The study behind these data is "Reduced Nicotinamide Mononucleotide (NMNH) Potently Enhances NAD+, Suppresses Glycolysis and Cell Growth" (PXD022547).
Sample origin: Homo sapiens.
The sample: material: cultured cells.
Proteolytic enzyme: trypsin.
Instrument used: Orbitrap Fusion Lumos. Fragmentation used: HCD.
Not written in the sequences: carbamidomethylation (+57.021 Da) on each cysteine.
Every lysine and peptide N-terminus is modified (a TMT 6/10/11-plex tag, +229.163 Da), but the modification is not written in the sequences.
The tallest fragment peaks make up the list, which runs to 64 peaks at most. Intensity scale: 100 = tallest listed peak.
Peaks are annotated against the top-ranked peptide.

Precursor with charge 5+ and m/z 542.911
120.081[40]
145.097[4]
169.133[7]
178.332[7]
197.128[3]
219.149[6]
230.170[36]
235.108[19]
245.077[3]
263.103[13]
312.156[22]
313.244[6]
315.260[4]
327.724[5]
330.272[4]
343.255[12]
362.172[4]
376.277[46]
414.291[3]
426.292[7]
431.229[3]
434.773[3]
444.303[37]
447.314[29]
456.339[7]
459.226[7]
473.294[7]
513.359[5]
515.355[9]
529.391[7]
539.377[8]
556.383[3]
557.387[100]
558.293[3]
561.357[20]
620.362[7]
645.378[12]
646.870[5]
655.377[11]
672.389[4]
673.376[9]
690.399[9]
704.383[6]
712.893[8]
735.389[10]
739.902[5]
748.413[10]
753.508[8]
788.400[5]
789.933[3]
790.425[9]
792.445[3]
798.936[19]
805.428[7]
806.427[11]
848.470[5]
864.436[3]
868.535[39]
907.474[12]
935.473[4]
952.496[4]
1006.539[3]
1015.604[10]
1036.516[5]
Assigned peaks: 120.081 (immonium F) | 169.133 (int(PV-CO)) | 197.128 (int(PV)) | 230.170 (tag ion) | 235.108 (int(DF-CO)) | 245.077 (int(DE)) | 263.103 (int(DF)) | 312.156 (int(PVD)) | 315.260 (a1) | 343.255 (b1) | 362.172 (int(VDF)) | 376.277 (y1) | 426.292 (b2-H2O) | 444.303 (b2) | 447.314 (y2) | 459.226 (int(PVDF)) | 473.294 (int(DK)) | 529.391 (a3) | 539.377 (b3-H2O) | 557.387 (b3) | 558.293 (int(PVDFV)) | 561.357 (y3) | 620.362 (int(DKF)) | 645.378 (int(TADK)) | 646.870 (y7-NH3²⁺) | 655.377 (y7²⁺) | 672.389 (y4-H2O) | 673.376 (y4-NH3) | 690.399 (y4) | 704.383 (y8-NH3²⁺) | 712.893 (y8²⁺) | 735.389 (int(DKFD)) | 739.902 (y9-NH3²⁺) | 748.413 (y9²⁺) | 753.508 (b5) | 788.400 (y5-NH3) | 789.933 (y10-H2O²⁺) | 790.425 (y10-NH3²⁺) | 798.936 (y10²⁺) | 805.428 (y5) | 848.470 (y11²⁺) | 868.535 (b6) | 935.473 (y6-NH3) | 952.496 (y6) | 1015.604 (b7)
Best match: ITLPVDFVTADKFDENAK (prob. 0.99)
Mods: only the fixed ones; Monoisotopic mass: 2709.5198 Da; Matched intensity: 86%; Cleavages seen: 16 of 17; Organism: Homo sapiens; Neutral mass: 2709.519 Da; Order not shown by the fragments: P4-V5